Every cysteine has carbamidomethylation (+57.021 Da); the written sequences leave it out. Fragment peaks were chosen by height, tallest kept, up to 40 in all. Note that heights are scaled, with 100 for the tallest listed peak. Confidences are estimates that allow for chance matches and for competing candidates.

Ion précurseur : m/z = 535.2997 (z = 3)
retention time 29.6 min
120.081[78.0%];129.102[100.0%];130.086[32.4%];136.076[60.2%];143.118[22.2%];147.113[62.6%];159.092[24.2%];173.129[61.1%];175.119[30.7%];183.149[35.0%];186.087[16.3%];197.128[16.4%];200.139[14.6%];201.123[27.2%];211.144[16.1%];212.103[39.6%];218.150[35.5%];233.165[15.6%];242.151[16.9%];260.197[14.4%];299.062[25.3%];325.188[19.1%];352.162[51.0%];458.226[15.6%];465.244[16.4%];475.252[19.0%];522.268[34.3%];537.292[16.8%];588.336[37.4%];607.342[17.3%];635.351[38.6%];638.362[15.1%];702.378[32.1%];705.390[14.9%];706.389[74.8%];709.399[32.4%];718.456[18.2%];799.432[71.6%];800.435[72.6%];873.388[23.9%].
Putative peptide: VDHIGIAVPNLQEAK
Certainty: 0.99
Modified residues: none | Molecular formula: C71H118N20O22 | Precursor error: +2.7 ppm | Explained intensity: 61% | Cleavages seen: 11 of 14 | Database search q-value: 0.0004 | Measured neutral mass: 1602.877 Da
Labelled peaks: 129.102 (y1-H2O), 130.086 (y1-NH3), 147.113 (y1), 197.128 (VP internal), 200.139 (y2-H2O), 201.123 (y2-NH3), 212.103 (PN internal), 218.150 (y2), 242.151 (LQ internal), 325.188 (PNL internal), 352.162 (b3), 458.226 (y4-NH3), 465.244 (b4), 475.252 (y4), 522.268 (b5), 588.336 (y5), 635.351 (b6), 702.378 (y6), 706.389 (b7), 799.432 (y7), 800.435 (y7 M+1)

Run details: Protein cleavage by trypsin. For these measurements the instrument was Q Exactive HF and fragmentation was done by HCD.